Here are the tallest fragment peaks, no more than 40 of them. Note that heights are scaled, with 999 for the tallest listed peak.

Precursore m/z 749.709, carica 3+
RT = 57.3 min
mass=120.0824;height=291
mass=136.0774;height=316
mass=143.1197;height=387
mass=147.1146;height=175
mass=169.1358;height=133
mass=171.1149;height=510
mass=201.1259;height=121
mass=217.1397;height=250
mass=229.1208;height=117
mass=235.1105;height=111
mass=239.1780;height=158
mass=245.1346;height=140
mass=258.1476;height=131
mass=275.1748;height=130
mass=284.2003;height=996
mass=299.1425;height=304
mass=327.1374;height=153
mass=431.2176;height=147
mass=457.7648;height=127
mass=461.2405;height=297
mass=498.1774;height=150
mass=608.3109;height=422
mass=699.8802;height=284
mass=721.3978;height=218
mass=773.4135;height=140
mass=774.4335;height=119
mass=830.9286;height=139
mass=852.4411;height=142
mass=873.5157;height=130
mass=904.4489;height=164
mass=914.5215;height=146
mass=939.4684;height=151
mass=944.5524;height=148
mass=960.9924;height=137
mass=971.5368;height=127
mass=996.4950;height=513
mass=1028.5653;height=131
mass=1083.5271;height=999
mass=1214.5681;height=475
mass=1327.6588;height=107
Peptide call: YYLM(+15.99)DFPVLLN(+0.98)GETENRR (0.85)
Mods: oxidation on M4 and deamidation on N11 | Calculated mass: 2246.0678 Da | Intensity explained: 21% | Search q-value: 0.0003
Peak identities: imm F = 120.0824, imm Y = 136.0774, a2 = 299.1425, b2 = 327.1374, y7^2 = 431.2176, y12^2 = 699.8802, y13^2 = 773.4135, y14^2 = 830.9286, y15^2 = 904.4489, y16^2 = 960.9924

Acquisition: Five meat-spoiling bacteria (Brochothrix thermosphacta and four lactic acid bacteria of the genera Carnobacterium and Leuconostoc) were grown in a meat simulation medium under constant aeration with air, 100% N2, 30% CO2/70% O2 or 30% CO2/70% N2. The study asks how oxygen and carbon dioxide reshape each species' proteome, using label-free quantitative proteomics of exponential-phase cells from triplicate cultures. Recorded for this sample: material: bacterial cells; medium: meat simulation medium; time: exponential growth phase. Proteins were subjected to digestion with trypsin. Data were collected with HCD fragmentation on Q Exactive HF-X.